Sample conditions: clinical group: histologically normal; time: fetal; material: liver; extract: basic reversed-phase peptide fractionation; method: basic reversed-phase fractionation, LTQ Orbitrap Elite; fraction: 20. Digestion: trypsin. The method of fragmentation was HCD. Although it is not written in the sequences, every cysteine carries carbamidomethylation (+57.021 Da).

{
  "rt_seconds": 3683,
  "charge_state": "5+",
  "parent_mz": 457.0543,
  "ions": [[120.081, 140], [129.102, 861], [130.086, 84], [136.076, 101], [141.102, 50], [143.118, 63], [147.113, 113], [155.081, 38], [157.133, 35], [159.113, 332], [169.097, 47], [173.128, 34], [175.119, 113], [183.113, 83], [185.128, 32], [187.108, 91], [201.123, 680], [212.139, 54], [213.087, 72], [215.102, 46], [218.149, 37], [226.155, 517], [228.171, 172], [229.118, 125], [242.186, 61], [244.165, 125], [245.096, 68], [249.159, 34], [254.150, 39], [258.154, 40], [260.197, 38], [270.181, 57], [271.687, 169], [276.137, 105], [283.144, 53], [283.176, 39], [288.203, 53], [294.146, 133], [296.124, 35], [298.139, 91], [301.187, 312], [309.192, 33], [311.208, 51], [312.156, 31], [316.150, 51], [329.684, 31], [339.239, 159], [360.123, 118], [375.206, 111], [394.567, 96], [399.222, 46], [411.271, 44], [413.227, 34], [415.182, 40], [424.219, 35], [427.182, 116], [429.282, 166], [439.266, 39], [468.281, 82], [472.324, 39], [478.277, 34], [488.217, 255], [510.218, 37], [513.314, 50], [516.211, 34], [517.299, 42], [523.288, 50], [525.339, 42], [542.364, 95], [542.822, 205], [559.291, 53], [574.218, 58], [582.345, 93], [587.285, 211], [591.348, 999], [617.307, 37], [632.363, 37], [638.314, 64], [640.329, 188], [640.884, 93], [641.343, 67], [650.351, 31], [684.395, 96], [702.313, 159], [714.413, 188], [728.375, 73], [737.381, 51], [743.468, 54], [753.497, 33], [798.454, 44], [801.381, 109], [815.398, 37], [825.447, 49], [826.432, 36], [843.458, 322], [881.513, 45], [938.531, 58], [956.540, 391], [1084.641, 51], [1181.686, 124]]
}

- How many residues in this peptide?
  21 amino acid residues.

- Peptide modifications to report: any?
  Yes. Mods: oxidation on M3.

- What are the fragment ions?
  y1	147.11
y2	244.17
y3	301.19
y4	429.28
y5	542.36
y5(2+)	271.69
y7	714.41
y8	843.46
y9	956.54
y10	1084.64
y10(2+)	542.82
y11	1181.69
y11(2+)	591.35
y11(3+)	394.57
y12(2+)	640.88
y13(2+)	684.40
y15(2+)	798.45
b2	228.17
b3	375.21
b5	587.29
b5(2+)	294.15
b7	801.38
b14(3+)	523.29
y1-H2O	129.10
y1-NH3	130.09
y2-H2O	226.16
y3-H2O	283.18
y4-H2O	411.27
y5-NH3	525.34
y8-H2O	825.45
y8-NH3	826.43
y8-H2O(2+)	413.23
y9-H2O	938.53
y11-H2O(2+)	582.35
y12-NH3(2+)	632.36
b3-CH4SO	311.21
b7-CH4SO	737.38
a5	559.29
internal-GP	155.08
internal-SV-CO	159.11
internal-SV-H2O	169.10
internal-IS-CO	173.13
internal-IS-H2O	183.11
internal-SV	187.11
internal-IS	201.12
internal-PD	213.09
internal-DV	215.10
internal-DI	229.12
internal-KI	242.19
internal-M(ox)P	245.10
internal-KM(ox)	276.14
internal-DIS-H2O	298.14
internal-PDV	312.16
internal-DIS	316.15
internal-PKI	339.24
internal-M(ox)PD	360.12
internal-IEGD	415.18
internal-PDVD	427.18
internal-PKIE	468.28
internal-KM(ox)PD	488.22
internal-PKIEGD	640.33

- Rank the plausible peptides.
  {"VKM(ox)PDVDISVPKIEGDLKGPK": 0.99}

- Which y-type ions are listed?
  y1, y2, y3, y4, y5, y7, y8, y9, y10, y11, y12, y13 and y15.

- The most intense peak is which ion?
  m/z 591.348, ion y11(2+), the last 11 residues (PKIEGDLKGPK), charge 2+.

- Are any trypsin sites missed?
  3: after K2, K12 and K18.

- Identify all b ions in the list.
  b2, b3, b5, b7 and b14.